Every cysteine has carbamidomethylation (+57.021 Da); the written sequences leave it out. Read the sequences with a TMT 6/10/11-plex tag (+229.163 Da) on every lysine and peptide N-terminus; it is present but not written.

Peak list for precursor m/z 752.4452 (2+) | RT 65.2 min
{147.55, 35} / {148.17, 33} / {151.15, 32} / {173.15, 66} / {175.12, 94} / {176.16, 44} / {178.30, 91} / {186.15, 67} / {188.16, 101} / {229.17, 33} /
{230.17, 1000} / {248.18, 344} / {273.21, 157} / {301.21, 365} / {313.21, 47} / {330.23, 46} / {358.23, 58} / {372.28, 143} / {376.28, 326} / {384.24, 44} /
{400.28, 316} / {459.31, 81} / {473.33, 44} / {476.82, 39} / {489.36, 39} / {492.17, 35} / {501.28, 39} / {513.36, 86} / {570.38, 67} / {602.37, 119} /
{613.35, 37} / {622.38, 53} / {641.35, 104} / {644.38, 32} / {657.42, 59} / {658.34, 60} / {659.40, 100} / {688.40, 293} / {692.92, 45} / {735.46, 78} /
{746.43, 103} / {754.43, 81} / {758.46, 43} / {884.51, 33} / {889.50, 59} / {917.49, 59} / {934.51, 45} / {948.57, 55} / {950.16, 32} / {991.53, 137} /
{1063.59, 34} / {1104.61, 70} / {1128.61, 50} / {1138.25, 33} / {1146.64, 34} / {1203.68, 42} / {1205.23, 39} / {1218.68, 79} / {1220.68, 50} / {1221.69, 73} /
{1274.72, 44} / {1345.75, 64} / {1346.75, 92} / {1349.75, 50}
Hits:
1) AVLGSTSGPEK (0.99)
PTMs: only the fixed ones; Chemical formula: C60[13C]8H116N14[15N]2O21; Monoisotopic mass: 1502.8710 Da; Error: +3.2 ppm; Matched intensity: 52%; Protein: Disks large homolog 5 (Dlg5, E9Q9R9); Order not fixed by the main ion series: P9-E10
Interpreted peaks:
230.17: cleaved tag
301.21: b1
376.28: y1
400.28: b2
273.21: a1
372.28: a2
991.53: y8
602.37: y3
746.43: y5
659.40: y4
513.36: b3
1104.61: y9
570.38: b4
657.42: b5
1128.61: b10
934.51: y7
758.46: b6
1203.68: y10
884.51: b8-H2O

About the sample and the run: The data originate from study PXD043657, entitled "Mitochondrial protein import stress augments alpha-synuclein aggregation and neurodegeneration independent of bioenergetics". Species of origin: Mus musculus. The protein sample was treated with trypsin for digestion. Instrument | Orbitrap Fusion Lumos.